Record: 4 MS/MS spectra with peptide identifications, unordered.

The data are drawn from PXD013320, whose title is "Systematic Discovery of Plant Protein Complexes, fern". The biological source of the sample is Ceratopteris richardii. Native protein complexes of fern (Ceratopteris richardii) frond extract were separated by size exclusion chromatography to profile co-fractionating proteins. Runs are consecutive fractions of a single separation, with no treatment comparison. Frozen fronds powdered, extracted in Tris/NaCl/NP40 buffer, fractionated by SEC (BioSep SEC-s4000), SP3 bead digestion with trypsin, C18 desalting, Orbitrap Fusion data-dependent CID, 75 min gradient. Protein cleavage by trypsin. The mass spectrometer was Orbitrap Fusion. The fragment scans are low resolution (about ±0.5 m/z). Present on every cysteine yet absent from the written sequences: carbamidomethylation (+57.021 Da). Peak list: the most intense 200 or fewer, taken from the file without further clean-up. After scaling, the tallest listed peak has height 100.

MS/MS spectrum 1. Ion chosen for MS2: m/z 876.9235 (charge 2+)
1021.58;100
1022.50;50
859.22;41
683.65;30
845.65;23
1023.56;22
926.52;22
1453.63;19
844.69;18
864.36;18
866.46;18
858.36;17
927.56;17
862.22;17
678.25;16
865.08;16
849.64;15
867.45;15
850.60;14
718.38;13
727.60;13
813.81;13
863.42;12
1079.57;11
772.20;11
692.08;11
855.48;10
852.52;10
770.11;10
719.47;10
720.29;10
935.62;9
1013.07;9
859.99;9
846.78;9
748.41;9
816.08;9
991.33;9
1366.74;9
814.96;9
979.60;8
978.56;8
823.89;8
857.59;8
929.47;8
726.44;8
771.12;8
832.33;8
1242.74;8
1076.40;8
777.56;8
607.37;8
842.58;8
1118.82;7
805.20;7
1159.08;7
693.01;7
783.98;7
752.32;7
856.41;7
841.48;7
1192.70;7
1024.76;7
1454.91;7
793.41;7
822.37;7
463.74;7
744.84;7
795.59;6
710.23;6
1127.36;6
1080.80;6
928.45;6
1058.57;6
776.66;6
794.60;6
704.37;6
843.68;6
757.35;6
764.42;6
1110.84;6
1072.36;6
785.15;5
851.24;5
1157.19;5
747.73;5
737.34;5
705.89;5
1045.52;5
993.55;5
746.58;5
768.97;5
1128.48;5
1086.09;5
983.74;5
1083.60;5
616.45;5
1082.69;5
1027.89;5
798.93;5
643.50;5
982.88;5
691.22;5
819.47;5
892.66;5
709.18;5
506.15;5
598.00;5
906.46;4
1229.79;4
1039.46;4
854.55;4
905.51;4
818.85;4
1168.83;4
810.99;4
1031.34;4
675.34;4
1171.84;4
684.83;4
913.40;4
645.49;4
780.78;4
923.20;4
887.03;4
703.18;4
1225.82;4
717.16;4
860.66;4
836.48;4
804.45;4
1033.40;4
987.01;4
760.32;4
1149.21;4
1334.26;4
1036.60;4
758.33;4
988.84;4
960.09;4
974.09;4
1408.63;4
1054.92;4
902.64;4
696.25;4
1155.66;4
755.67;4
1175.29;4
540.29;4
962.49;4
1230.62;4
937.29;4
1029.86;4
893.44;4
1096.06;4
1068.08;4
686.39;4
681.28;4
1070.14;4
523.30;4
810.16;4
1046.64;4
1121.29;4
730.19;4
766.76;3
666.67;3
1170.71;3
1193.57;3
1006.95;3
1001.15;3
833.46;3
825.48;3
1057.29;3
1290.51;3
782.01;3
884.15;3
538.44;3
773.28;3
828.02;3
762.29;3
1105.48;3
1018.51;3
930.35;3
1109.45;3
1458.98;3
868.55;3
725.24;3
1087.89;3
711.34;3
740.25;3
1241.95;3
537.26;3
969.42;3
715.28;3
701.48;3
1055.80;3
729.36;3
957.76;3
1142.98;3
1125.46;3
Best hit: WLGGM[Oxidation]LTNWATTETR
Conf.: highly likely
Alternative assignments: n/a
Intensity explained: 6%
Interpreted peaks: 506.15 y4, 678.25 y6, 864.36 y7, 978.56 y8, 1079.57 y9, 1453.63 y13, 727.60 y13²⁺

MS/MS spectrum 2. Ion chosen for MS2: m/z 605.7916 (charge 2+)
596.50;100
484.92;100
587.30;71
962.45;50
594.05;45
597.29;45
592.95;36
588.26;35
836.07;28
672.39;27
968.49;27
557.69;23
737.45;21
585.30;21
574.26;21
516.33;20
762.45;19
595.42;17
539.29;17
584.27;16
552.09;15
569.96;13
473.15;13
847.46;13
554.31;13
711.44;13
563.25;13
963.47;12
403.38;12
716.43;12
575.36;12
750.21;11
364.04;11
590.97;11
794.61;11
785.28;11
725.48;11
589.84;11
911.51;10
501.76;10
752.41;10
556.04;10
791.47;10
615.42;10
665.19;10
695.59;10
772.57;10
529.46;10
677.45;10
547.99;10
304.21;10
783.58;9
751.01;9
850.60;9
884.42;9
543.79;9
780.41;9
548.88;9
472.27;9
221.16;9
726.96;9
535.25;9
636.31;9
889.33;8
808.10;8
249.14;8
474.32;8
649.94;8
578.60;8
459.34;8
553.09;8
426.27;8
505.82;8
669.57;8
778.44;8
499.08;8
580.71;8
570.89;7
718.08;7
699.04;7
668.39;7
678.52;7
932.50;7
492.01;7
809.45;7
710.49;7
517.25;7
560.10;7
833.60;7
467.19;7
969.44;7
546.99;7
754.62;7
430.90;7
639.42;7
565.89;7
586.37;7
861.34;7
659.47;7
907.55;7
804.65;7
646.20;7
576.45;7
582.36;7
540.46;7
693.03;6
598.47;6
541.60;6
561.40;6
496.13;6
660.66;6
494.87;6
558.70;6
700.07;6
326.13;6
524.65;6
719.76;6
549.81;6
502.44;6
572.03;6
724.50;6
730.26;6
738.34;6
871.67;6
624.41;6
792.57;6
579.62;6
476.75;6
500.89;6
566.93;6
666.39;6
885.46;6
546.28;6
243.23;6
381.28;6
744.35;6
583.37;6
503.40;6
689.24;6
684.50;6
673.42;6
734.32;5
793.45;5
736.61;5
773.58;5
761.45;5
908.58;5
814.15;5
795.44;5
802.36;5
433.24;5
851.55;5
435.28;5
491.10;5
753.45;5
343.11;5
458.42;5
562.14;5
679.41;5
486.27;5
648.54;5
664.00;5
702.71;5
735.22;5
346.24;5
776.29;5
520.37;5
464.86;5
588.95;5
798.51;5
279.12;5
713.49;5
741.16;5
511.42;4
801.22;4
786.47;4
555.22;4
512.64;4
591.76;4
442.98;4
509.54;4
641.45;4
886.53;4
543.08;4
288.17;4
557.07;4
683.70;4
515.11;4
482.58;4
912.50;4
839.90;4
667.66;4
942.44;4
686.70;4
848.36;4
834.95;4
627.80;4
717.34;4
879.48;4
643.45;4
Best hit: TFDMEALVER
Conf.: almost certain
Alternative assignments: n/a
Intensity explained: 19%
Interpreted peaks: 304.21 y2, 403.38 y3, 516.33 y4, 587.30 y5, 716.43 y6, 847.46 y7, 962.45 y8, 249.14 b2, 364.04 b3, 889.33 b8-H2O, 221.16 a2, 596.50 prec-H2O²⁺, 517.25 y4+i, 588.26 y5+i, 717.34 y6+i, 848.36 y7+i, 963.47 y8+i

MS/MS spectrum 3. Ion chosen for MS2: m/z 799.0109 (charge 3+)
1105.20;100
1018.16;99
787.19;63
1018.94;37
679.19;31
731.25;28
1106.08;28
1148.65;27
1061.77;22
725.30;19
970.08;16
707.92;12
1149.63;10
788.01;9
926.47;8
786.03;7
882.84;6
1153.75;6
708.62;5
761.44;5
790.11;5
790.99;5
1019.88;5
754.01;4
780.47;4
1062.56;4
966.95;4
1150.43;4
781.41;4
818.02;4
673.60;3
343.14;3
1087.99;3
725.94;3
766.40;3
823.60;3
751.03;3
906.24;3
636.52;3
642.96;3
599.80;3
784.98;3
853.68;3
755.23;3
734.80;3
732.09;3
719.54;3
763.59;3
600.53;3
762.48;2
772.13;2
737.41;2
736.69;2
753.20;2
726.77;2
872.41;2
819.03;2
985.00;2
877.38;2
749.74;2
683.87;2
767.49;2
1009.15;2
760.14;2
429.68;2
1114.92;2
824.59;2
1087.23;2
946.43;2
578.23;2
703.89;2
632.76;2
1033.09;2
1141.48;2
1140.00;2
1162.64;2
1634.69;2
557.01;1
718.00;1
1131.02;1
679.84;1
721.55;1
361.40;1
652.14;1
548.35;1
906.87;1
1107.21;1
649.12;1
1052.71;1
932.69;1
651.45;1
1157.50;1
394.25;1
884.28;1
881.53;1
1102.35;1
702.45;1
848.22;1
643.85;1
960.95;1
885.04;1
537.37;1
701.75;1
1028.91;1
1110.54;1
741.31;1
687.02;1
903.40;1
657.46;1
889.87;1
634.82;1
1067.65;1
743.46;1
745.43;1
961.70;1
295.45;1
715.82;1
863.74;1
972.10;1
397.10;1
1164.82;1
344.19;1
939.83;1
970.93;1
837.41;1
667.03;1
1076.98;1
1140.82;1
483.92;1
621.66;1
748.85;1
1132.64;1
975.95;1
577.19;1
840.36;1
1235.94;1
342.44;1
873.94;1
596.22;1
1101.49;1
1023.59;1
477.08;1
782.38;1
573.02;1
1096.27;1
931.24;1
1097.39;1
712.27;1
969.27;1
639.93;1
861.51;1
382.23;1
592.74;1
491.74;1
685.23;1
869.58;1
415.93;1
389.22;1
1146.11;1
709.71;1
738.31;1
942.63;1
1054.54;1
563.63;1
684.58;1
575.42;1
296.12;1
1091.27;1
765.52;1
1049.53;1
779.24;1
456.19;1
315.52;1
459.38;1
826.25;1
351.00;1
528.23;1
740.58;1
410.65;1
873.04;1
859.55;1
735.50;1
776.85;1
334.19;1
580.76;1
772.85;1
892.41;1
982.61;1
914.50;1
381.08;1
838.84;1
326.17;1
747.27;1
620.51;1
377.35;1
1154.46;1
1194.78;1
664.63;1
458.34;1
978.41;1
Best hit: VSSSPSSEESSFSDTNDSHPSPK
Conf.: almost certain
Alternative assignments: n/a
Intensity explained: 41%
Interpreted peaks: 818.02 y15²⁺, 1018.16 y19²⁺, 679.19 y19³⁺, 1061.77 y20²⁺, 1105.20 y21²⁺, 1148.65 y22²⁺, 761.44 b8, 731.25 y21-H2O³⁺, 343.14 b4-H2O, 762.48 b8+i

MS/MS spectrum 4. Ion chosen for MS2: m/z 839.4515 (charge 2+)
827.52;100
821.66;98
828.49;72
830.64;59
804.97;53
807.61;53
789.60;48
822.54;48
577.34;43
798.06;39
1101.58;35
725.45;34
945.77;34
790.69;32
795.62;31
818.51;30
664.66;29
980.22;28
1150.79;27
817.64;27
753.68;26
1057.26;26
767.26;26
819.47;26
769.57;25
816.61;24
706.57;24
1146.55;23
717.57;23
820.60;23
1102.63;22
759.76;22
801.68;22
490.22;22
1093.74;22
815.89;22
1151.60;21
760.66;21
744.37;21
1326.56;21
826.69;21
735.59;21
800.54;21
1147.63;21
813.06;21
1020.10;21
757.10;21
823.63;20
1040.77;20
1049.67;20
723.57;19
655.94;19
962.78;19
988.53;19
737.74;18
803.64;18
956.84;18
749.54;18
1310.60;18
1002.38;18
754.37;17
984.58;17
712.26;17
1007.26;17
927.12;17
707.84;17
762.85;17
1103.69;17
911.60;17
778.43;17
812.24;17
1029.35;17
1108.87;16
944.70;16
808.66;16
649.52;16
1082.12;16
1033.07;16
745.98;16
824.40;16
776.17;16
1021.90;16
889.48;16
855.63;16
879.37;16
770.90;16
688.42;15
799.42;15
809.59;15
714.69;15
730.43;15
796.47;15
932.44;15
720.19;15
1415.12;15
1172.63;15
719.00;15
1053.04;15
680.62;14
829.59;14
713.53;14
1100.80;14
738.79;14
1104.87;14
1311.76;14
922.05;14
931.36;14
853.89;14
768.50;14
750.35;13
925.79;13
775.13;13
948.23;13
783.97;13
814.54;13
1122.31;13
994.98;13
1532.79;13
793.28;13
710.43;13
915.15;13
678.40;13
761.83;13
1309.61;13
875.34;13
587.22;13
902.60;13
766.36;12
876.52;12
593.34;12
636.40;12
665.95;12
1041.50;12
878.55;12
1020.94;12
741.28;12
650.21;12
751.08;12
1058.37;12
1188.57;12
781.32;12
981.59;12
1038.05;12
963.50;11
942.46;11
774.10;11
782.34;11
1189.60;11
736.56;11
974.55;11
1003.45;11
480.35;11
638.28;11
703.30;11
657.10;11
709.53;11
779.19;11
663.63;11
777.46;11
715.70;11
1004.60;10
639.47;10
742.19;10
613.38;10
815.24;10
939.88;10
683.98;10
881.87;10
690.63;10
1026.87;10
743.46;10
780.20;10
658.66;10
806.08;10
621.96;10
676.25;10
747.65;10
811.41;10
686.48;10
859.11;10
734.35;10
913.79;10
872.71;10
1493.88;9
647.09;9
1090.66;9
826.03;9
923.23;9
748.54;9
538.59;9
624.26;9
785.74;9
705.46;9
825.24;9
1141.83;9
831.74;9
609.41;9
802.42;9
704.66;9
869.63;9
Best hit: IAALYDELLVSDDLK
Conf.: highly likely
Alternative assignments: n/a
Intensity explained: 9%
Interpreted peaks: 490.22 y4, 577.34 y5, 676.25 y6, 789.60 y7, 902.60 y8, 1146.55 y10, 1309.61 y11, 1493.88 y13, 889.48 b8, 1101.58 b10, 830.64 prec-H2O²⁺, 1102.63 b10+i, 1147.63 y10+i